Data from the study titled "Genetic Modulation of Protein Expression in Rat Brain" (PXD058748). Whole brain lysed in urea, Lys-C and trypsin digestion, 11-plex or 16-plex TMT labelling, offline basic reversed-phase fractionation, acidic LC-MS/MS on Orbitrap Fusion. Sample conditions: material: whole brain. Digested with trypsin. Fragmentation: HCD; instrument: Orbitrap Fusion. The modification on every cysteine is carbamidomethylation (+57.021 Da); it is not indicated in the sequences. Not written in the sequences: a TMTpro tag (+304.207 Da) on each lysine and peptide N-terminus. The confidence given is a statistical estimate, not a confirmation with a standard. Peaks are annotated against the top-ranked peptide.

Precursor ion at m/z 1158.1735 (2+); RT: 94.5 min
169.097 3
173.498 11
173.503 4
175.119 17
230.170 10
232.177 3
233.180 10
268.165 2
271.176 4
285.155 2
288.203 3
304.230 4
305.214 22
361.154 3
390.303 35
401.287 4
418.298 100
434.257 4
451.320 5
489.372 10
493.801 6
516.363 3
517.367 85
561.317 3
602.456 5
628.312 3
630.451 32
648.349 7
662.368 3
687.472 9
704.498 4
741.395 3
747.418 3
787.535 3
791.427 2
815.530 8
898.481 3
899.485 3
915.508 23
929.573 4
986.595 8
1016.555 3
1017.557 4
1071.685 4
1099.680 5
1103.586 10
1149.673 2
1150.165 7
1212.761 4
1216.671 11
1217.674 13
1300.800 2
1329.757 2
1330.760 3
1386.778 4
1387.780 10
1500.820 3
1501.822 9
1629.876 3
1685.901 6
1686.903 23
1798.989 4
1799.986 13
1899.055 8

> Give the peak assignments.
175.119 = y1 +R, 288.203 = y2 +I, 401.287 = y3 +I, 561.317 = y4 +C, 648.349 = y5 +S, 747.418 = y6 +V, 915.508 = y8 +PA, 1016.555 = y9 +T, 1103.586 = y10 +S, 1216.671 = y11 +L, 1329.757 = y12 +I, 1386.778 = y13 +G, 1500.820 = y14 +N, 1685.901 = y16 +GQ, 1798.989 = y17 +I, 418.298 = b1 +L, 517.367 = b2 +V, 630.451 = b3 +I, 687.472 = b4 +G, 815.530 = b5 +Q, 929.573 = b6 +N, 986.595 = b7 +G, 1099.680 = b8 +I, 1212.761 = b9 +L, 271.176 = y2-NH3, 898.481 = y8-NH3, 390.303 = a1, 489.372 = a2, 602.456 = a3, 787.535 = a5, 1071.685 = a8, 169.097 = internal-PA, 268.165 = internal-PAV, 285.155 = internal-NGI, 361.154 = internal-SCI, 628.312 = internal-PAVSCI, 305.214 = intact tag, 899.485 = y8-NH3 M+1, 1017.557 = y9 M+1, 1217.674 = y11 M+1, 1330.760 = y12 M+1

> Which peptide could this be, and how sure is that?
1) LVIGQNGILSTPAVSCIIR: 99%